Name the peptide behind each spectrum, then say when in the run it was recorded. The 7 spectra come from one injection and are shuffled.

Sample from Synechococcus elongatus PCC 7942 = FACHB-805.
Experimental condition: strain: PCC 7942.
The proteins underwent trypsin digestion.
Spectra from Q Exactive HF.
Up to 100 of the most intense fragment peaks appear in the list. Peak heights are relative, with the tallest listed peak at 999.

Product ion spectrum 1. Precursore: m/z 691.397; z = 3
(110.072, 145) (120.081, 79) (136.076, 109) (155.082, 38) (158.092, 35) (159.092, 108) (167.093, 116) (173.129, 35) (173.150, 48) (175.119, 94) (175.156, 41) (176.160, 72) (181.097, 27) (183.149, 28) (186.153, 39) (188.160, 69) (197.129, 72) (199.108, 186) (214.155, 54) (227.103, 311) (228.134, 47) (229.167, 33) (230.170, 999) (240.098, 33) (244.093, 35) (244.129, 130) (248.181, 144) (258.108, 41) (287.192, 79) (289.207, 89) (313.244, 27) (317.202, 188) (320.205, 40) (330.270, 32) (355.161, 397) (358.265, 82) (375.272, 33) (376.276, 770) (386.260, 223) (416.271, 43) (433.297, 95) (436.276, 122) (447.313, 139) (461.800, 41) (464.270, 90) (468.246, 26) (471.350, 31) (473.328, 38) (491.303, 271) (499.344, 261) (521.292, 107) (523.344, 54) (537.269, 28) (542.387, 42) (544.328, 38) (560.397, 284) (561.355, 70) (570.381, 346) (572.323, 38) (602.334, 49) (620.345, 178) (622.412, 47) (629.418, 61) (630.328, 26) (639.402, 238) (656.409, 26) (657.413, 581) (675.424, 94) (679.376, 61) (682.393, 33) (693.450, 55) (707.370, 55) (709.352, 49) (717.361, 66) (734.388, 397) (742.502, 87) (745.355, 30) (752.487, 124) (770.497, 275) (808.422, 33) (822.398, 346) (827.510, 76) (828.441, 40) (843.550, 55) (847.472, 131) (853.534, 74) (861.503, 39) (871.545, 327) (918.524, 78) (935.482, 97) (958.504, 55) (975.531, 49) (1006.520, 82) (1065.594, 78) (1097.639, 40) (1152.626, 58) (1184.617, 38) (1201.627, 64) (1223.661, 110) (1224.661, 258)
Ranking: {"(+229.16)-GVLASLTPEQINEDK(+229.16)": "fairly high, 90%"}
Peak assignments: tag ion (230.170), b1 (287.192), internal PEQ (355.161), a2 (358.265), y1 (376.276), b2 (386.260), internal PEQI (468.246), a3 (471.350), y2 (491.303), b3 (499.344), a4 (542.387), b4 (570.381), y3-H2O (602.334), y3 (620.345), a5 (629.418), b5-H2O (639.402), b5 (657.413), y4-NH3 (717.361), y4 (734.388), a6 (742.502), b6-H2O (752.487), b6 (770.497), a7 (843.550), y5 (847.472), b7-H2O (853.534), b7 (871.545), y6-NH3 (958.504), y6 (975.531), b9 (1097.639), y8 (1201.627)
Apparently also in the isolation window: (+229.16)-SFGWDLAK(+229.16) (2+), giving y2 (447.313), b2 (464.270), b3 (521.292), y3 (560.397), y4 (675.424), b4 (707.370), b5 (822.398), y5 (861.503), y6 (918.524), b6 (935.482), b7 (1006.520), y7 (1065.594)
Eluted at 66.4 min

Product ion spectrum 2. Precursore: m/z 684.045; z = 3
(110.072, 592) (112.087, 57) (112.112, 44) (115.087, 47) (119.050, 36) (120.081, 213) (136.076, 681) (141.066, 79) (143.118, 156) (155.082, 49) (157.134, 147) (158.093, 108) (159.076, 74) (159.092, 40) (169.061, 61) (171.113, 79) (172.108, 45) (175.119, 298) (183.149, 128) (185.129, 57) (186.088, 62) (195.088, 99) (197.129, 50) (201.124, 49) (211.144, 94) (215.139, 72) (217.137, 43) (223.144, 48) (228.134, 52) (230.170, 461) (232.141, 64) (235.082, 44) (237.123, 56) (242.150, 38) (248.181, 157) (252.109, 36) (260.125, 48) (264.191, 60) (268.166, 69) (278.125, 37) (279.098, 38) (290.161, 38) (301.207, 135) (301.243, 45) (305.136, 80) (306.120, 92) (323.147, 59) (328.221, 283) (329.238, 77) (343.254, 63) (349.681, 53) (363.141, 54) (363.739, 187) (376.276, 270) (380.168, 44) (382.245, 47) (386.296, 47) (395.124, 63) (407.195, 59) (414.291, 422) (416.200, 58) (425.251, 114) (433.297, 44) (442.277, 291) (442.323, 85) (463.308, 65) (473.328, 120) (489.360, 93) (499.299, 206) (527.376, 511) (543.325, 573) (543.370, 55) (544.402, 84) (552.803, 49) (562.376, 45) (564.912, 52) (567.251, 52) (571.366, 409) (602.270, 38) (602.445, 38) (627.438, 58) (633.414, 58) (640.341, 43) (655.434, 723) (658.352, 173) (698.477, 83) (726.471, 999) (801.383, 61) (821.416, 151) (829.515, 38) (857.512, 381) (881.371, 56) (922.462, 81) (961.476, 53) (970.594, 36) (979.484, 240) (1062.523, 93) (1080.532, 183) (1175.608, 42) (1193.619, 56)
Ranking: {"(+229.16)-ALLQAMLTGTYDTPLGR": "high, 99%"}
Peak assignments: immonium R-NH3 (112.087), immonium Y (136.076), internal TG-H2O (141.066), internal LG-CO (143.118), y1-NH3 (158.093), internal TG (159.076), internal LG (171.113), y1 (175.119), internal PL-CO (183.149), internal LT-H2O (197.129), internal PL (211.144), internal LT (215.139), tag ion (230.170), y2 (232.141), internal LQ (242.150), internal TGT (260.125), internal PLG (268.166), internal YD (279.098), b1 (301.207), a2 (386.296), b2 (414.291), y4-NH3 (425.251), y4 (442.277), b3 (527.376), y5 (543.325), a4 (627.438), y6-H2O (640.341), b4 (655.434), y6 (658.352), a5 (698.477), b5 (726.471), y7 (821.416), a6 (829.515), b6 (857.512), y8 (922.462), y9-H2O (961.476), b7 (970.594), y9 (979.484), y10-H2O (1062.523), y10 (1080.532), y11-H2O (1175.608), y11 (1193.619)
Eluted at 92.9 min

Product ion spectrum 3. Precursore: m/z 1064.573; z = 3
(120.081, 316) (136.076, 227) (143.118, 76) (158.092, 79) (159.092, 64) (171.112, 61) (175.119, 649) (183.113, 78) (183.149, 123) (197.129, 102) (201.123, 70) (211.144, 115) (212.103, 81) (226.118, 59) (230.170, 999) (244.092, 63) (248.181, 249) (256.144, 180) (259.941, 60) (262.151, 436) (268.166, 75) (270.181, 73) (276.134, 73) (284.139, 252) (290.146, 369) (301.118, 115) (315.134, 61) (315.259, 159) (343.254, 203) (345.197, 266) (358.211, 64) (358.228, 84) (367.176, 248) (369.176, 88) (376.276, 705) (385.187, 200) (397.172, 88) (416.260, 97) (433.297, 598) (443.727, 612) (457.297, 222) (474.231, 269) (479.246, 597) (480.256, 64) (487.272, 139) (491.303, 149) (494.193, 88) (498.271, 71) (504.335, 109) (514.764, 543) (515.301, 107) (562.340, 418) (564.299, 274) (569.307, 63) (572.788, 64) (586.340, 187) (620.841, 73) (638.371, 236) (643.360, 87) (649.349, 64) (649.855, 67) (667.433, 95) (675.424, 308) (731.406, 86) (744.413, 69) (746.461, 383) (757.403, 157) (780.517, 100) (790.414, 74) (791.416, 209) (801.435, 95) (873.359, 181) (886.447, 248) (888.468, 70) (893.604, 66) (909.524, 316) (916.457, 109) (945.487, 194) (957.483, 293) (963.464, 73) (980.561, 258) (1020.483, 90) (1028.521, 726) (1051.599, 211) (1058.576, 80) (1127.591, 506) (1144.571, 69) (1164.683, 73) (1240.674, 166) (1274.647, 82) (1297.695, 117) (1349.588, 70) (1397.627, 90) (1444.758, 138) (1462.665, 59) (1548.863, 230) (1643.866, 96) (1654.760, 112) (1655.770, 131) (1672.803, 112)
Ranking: {"(+229.16)-QEVGNEAAVLGFAGAPWTLAAYAIEGK(+229.16)": "high, 99%"}
Peak assignments: immonium F (120.081), immonium Y (136.076), immonium W (159.092), internal GAP (226.118), tag ion (230.170), internal VLG (270.181), internal GFA (276.134), b1 (358.228), internal PWT-H2O (367.176), y1 (376.276), internal PWT (385.187), y2 (433.297), b2 (487.272), internal PWTL (498.271), y3 (562.340), b3-NH3 (569.307), b3 (586.340), b4 (643.360), y4 (675.424), y5 (746.461), b5 (757.403), b6 (886.447), y6 (909.524), b7 (957.483), y7 (980.561), b8 (1028.521), y8 (1051.599), prec-H2O 3+ (1058.576), b9 (1127.591), y9 (1164.683), b10 (1240.674), b11 (1297.695), b12 (1444.758), y12 (1548.863), b15 (1643.866)
Eluted at 112.2 min

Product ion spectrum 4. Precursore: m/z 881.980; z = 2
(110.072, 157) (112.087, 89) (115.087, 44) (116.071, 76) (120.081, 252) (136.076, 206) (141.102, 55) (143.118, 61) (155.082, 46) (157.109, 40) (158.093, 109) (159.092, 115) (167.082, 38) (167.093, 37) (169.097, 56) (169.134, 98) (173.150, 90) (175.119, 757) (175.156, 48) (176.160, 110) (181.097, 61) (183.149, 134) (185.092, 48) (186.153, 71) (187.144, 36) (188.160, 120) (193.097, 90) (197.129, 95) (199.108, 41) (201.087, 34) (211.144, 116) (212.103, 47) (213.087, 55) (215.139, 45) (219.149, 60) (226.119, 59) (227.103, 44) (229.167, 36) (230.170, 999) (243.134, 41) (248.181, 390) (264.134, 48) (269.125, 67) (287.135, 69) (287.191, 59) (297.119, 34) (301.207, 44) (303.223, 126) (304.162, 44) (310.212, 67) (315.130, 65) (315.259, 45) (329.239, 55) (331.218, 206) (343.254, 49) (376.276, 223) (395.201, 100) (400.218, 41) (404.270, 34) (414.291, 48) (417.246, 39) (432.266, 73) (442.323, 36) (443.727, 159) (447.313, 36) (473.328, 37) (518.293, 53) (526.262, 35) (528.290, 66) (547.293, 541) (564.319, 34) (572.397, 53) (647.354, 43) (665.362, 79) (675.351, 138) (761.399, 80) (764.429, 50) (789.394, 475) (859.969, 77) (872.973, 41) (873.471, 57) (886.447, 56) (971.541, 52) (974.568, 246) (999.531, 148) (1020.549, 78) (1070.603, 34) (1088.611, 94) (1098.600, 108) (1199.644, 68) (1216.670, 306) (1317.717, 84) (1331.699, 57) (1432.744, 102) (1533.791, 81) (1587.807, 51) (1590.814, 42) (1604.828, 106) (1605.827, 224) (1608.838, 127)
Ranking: {"(+229.16)-TTDQNPLVFTLER": "high, 99%"}
Peak assignments: immonium R-NH3 (112.087), immonium F (120.081), y1-H2O (157.109), y1-NH3 (158.093), y1 (175.119), internal PL-CO (183.149), internal TL-CO (187.144), internal TL-H2O (197.129), internal PL (211.144), internal NP (212.103), internal TL (215.139), tag ion (230.170), internal LE (243.134), y2-NH3 (287.135), a1 (303.223), y2 (304.162), internal PLV (310.212), b1 (331.218), y3-NH3 (400.218), a2 (404.270), y3 (417.246), b2 (432.266), y4 (518.293), b3 (547.293), y5-H2O (647.354), y5 (665.362), b4 (675.351), a5 (761.399), y6 (764.429), b5 (789.394), prec-H2O 2+ (872.973), prec-NH3 2+ (873.471), b6 (886.447), a7 (971.541), y8 (974.568), b7 (999.531), y9-H2O (1070.603), y9 (1088.611), b8 (1098.600), y10-NH3 (1199.644), y10 (1216.670), y11 (1331.699), y12 (1432.744)
Eluted at 67.4 min

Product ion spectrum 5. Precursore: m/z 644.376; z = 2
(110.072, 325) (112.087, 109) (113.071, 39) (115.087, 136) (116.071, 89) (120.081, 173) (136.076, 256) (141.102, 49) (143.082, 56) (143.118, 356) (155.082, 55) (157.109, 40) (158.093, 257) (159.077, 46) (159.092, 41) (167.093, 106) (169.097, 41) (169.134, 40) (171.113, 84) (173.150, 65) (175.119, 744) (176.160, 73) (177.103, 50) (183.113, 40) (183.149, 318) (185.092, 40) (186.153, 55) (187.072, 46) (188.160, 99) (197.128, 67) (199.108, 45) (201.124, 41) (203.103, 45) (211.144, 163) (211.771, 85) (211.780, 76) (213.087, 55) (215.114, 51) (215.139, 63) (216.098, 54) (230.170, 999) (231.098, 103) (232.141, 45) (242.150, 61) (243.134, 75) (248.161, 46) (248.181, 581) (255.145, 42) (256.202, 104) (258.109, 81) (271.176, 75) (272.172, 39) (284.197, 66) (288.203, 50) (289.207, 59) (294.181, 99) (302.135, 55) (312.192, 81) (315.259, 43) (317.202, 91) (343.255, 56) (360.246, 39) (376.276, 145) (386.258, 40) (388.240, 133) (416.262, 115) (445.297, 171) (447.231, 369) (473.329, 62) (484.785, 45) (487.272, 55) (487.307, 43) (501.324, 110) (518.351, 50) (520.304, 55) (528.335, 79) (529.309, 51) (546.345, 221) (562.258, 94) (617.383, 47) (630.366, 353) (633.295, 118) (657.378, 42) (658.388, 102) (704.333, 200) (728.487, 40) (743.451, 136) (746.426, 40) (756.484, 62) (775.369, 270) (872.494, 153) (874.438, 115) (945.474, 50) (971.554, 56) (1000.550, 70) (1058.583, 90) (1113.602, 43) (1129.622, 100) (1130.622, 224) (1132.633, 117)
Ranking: {"(+229.16)-SALEIEQLR": "high, 99%"}
Peak assignments: immonium R-NH3 (112.087), y1-H2O (157.109), y1-NH3 (158.093), y1 (175.119), tag ion (230.170), y2-NH3 (271.176), y2 (288.203), a1 (289.207), b1 (317.202), a2 (360.246), b2 (388.240), y3 (416.262), a3 (473.329), b3 (501.324), b4 (630.366), y5 (658.388), b5 (743.451), b6 (872.494), y8 (971.554), b7 (1000.550)
Eluted at 48.2 min

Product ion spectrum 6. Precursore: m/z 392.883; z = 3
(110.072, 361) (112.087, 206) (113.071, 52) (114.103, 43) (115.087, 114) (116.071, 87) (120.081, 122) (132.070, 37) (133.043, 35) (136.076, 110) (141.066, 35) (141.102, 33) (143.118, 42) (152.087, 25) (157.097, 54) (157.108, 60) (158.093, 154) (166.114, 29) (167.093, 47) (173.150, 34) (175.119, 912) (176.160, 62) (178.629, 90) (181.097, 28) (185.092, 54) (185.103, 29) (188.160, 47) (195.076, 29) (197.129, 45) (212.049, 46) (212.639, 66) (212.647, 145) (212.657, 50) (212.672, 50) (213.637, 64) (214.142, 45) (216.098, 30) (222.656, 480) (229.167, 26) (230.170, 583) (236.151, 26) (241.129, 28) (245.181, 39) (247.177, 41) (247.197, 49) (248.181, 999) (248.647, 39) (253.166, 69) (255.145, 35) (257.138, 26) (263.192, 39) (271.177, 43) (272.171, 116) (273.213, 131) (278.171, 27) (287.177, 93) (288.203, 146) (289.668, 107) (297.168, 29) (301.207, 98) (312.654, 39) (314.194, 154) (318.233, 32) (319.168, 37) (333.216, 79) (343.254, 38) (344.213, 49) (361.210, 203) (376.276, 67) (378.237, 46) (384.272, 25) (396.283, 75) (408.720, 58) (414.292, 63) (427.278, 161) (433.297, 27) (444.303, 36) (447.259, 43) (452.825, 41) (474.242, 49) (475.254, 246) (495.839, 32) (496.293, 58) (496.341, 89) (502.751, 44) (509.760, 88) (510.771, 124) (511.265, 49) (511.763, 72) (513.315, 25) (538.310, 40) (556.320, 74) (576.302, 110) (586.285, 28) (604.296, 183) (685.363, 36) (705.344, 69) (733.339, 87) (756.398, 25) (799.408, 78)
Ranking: {"(+229.16)-MNEELRR": "high, 99%"}
Peak assignments: immonium R-NH3 (112.087), y1-H2O (157.108), y1-NH3 (158.093), y2 2+ (166.114), y1 (175.119), y3-NH3 2+ (214.142), y3 2+ (222.656), tag ion (230.170), y4-H2O 2+ (278.171), y4 2+ (287.177), y2-NH3 (314.194), a1 (333.216), b1 (361.210), y6 2+ (408.720), y3-NH3 (427.278), y3 (444.303), a2 (447.259), b2 (475.254), y4-NH3 (556.320), a3 (576.302), b3-H2O (586.285), b3 (604.296), y5-NH3 (685.363), a4 (705.344), b4 (733.339), y6-NH3 (799.408)
Eluted at 16.6 min

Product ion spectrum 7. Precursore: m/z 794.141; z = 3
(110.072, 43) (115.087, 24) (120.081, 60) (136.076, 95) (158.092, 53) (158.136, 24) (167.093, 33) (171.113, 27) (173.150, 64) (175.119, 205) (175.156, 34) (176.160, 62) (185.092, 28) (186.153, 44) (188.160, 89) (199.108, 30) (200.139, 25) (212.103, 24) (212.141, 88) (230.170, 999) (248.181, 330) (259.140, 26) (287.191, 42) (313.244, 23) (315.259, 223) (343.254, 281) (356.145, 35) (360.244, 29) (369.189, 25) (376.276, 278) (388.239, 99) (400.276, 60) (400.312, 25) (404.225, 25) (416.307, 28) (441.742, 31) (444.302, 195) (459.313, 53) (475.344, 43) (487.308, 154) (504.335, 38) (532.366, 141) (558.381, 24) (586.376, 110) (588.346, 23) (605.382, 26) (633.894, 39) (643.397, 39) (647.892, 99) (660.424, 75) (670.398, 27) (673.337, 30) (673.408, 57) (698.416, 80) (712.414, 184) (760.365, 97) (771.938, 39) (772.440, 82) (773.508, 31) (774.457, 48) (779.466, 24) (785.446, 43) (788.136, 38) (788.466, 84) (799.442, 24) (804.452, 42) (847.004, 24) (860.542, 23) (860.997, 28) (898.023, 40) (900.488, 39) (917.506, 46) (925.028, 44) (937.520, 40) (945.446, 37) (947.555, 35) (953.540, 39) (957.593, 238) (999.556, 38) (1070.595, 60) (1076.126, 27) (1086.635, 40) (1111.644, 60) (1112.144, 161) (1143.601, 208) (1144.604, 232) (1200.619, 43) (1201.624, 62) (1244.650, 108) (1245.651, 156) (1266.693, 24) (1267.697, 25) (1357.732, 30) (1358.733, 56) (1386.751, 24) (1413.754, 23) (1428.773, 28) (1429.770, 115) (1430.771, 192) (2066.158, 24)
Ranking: {"(+229.16)-GTVVSTYK(+229.16)EPSLQGVK(+229.16)": "high, 99%"}
Peak assignments: immonium Y (136.076), tag ion (230.170), b1 (287.191), a2 (360.244), y1 (376.276), b2 (388.239), a3 (459.313), y2 (475.344), b3 (487.308), y3 (532.366), a4 (558.381), b4 (586.376), y4-NH3 (643.397), b8 2+ (647.892), y4 (660.424), b5 (673.408), b9 2+ (712.414), y5 (773.508), b6 (774.457), prec-H2O 3+ (788.136), prec-NH3 3+ (788.466), b11 2+ (804.452), y6 (860.542), b12 2+ (860.997), y12 2+ (898.023), b13 2+ (925.028), b7 (937.520), y13 2+ (947.555), b14 2+ (953.540), y7 (957.593), y8 (1086.635)
Apparently also in the isolation window: (+229.16)-ITPEETVAIQTR (2+), giving y1 (175.119), y3 (404.225), b2 (444.302), y5 (588.346), b4 (670.398), b5 (799.442), b6 (900.488), y8 (917.506), b7 (999.556), b8 (1070.595), y10 (1143.601), y11 (1244.650)
Eluted at 47.6 min